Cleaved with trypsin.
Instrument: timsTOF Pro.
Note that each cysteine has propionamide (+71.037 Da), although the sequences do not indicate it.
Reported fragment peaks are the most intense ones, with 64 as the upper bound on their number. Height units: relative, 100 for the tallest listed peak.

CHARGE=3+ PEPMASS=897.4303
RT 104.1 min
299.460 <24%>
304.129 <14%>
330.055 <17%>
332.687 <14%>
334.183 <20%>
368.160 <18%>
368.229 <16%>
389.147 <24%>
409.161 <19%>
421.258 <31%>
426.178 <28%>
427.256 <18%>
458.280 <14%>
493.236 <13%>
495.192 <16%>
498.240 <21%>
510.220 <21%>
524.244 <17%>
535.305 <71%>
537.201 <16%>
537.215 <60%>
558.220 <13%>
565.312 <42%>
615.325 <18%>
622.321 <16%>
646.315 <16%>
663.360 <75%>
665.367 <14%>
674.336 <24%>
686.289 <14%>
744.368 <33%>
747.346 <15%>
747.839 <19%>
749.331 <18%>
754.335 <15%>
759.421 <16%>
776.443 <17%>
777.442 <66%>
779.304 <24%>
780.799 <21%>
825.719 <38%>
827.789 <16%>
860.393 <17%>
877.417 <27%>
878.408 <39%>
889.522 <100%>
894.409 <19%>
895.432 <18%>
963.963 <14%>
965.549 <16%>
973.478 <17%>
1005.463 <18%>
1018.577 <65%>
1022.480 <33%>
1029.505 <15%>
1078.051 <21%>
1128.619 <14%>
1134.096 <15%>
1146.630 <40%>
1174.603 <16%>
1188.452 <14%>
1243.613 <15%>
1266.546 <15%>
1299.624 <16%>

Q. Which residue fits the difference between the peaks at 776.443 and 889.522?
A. Measured gap 113.079 versus residue mass 113.084: a match to leucine or isoleucine (L/I).

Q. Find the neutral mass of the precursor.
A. From (m/z − 1.00728) × 3 we get 2689.269 Da.

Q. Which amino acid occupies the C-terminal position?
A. R = arginine.

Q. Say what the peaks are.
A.
y3	421.26
y4	535.31
y5	663.36
y6	776.44
y7	889.52
y8	1018.58
y9	1146.63
b3	409.16
b4	537.22
b6	747.35
b7	894.41
b8	1022.48
y6-NH3	759.42
y9-H2O	1128.62
y9-NH3 2+	565.31
y15-NH3 2+	963.96
b8-NH3	1005.46

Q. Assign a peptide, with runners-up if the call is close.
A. SCFQPLFQFEDMQEIIQNFVR
Assignment confidence: 99%
Lower-ranked matches: none found

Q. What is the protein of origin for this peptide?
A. Protein NDRG2 (NDRG2, Q9UN36), residues 77 to 97.

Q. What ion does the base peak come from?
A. Peak at m/z 889.522, assigned y7: the last 7 residues (IIQNFVR), charge 1+.

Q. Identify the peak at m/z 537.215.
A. m/z 537.215 is due to b4, that is, the first 4 residues (SCFQ), charge 1+.